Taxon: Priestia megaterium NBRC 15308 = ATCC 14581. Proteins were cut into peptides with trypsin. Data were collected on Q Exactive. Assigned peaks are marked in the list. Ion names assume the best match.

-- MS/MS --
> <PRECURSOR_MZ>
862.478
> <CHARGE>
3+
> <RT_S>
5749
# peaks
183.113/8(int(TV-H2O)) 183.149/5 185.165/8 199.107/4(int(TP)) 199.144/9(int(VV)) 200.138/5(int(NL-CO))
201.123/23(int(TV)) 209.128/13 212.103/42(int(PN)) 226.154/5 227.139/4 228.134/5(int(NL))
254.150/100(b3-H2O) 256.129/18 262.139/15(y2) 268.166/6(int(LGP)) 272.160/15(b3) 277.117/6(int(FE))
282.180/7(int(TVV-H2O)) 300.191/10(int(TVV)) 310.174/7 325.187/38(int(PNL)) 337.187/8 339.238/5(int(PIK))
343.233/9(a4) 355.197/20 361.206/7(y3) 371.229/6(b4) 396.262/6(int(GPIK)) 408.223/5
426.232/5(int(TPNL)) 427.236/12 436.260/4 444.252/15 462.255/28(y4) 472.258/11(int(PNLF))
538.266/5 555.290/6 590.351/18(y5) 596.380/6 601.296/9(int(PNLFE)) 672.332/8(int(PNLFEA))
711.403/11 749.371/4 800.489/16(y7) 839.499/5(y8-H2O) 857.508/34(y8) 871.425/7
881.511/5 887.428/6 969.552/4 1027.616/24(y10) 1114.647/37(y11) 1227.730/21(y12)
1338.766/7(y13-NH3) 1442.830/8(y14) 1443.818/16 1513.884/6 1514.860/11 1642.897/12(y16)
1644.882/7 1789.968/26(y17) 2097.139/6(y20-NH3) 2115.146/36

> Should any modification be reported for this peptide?
No, none to report.

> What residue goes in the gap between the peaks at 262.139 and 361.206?
The residue matching the gap of 99.067 is valine (V), residue mass 99.068.

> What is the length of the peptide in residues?
Its length is 25 residues.

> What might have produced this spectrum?
ATVVTPNLFEASQLSGLGPIKTVDK
Reliability: 0.99

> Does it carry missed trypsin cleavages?
1 left uncut: after K21.